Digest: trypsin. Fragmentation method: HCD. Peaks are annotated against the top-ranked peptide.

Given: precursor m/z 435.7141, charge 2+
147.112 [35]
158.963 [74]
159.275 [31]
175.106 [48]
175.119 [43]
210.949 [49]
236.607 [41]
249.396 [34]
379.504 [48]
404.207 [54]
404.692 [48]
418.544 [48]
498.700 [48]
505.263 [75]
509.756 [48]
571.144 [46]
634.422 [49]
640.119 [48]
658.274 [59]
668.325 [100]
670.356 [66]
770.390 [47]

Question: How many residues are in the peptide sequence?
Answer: 7 residues in total.

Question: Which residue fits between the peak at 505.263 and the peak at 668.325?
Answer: Delta = 163.062; match: tyrosine (Y) (residue mass 163.063).

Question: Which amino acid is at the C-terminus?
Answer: K, that is, lysine.

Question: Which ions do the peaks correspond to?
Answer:
y5 668.33
y4 505.26
y3 404.21
a2 175.11
y1 147.11

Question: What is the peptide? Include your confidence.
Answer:
- TTYTQEK (prob. 95%)

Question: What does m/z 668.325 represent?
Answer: The annotation at m/z 668.325 is y5, which stands for the last 5 residues (YTQEK), charge 1+.